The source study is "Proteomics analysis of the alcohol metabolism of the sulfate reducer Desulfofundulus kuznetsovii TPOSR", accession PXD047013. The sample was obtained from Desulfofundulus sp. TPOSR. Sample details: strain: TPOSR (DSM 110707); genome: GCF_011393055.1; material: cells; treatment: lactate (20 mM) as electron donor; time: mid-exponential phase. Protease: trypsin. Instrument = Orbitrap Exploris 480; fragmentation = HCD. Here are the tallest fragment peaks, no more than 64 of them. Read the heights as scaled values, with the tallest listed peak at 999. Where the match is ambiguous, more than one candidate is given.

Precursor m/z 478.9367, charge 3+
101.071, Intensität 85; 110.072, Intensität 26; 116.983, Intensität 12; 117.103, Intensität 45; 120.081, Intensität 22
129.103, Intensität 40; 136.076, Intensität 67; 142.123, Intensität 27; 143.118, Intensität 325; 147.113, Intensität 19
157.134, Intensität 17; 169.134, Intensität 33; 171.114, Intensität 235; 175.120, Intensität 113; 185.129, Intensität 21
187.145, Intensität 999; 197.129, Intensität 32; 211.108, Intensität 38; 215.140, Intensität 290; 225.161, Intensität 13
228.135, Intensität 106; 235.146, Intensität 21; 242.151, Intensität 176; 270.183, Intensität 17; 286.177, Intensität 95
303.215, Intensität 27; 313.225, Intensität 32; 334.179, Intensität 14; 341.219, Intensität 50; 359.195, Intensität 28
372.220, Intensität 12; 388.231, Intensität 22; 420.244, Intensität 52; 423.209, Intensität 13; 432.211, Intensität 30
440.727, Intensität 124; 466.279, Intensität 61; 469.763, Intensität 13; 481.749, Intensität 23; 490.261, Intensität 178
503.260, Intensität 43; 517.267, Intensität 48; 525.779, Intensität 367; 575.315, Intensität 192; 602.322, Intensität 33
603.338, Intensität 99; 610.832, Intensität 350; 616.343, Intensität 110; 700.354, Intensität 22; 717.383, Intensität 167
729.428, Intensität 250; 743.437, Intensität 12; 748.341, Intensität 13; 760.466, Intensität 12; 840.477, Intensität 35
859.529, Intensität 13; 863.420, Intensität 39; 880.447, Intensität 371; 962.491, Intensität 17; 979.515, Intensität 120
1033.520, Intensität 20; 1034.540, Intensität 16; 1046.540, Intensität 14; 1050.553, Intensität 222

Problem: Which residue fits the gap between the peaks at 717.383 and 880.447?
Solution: They sit 163.064 apart, and that matches tyrosine (Y) (residue mass 163.063).

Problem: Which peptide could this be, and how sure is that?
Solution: TLAVAVYNHYKR (prob. 0.99)

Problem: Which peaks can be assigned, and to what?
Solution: y1+ (175.120), y2+ (303.215), y3+ (466.279), y4+ (603.338), y5+ (717.383), y5++ (359.195), y6+ (880.447), y6++ (440.727), y7+ (979.515), y7++ (490.261), y8+ (1050.553), y8++ (525.779), y9++ (575.315), y10++ (610.832), b2+ (215.140), b3+ (286.177), y5-NH3+ (700.354), y6-NH3+ (863.420), y6-NH3++ (432.211), y7-NH3+ (962.491), y7-NH3++ (481.749), y8-NH3+ (1033.520), y8-NH3++ (517.267), y10-NH3++ (602.322), b2-H2O+ (197.129), a2+ (187.145), internal AV-CO (143.118), internal LA-CO (157.134), internal AV (171.114), internal LA (185.129), internal AVA (242.151), internal VAV (270.183), internal AVY (334.179), internal AVAV (341.219), Imm-H (110.072), Imm-Y (136.076)

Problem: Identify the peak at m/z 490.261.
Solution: The ion y7++ accounts for m/z 490.261: the last 7 residues (VYNHYKR), charge 2+.

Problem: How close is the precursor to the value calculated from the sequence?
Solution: The computed m/z is 478.9333; the error is therefore +7.2 ppm.

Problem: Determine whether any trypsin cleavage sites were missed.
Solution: Missed cleavages: 1; C-terminal to K11.